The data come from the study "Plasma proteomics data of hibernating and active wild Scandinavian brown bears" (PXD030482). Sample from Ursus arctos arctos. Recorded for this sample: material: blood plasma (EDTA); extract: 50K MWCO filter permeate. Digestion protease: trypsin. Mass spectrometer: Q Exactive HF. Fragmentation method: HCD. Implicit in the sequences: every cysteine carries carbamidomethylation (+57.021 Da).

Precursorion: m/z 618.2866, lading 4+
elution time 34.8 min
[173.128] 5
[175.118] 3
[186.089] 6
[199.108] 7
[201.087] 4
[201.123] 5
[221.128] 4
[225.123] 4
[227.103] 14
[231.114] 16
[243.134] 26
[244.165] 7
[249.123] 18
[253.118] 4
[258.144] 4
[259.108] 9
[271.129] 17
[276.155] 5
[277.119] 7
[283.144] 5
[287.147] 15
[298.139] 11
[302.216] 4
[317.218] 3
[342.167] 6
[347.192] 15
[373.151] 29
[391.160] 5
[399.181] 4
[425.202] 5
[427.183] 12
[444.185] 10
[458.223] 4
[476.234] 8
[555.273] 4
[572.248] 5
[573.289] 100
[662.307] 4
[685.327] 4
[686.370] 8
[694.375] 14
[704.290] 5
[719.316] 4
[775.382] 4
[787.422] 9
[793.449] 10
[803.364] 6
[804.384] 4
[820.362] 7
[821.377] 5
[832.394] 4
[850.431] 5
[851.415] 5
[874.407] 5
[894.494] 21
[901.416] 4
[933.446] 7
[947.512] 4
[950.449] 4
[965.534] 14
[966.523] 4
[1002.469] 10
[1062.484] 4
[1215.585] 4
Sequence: EFNAETFTFHADLCTLPEAEK (90%)
Formula: C110H160N26O37S; Matched intensity: 52%; Bonds covered: 8 of 20; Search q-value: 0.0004; Neutral mass: 2469.117 Da
Fragment ions: 276.155: y2 | 347.192: y3 | 476.234: y4 | 573.289: y5 | 287.147: y5^2 | 686.370: y6 | 787.422: y7 | 277.119: b2 | 391.160: b3 | 1062.484: b18^2 | 258.144: y2-H2O | 458.223: y4-H2O | 555.273: y5-H2O | 259.108: b2-H2O | 373.151: b3-H2O | 444.185: b4-H2O | 249.123: a2 | 186.089: NA internal | 199.108: PE-CO internal | 201.087: AE internal | 227.103: PE internal | 298.139: PEA internal | 427.183: PEAE internal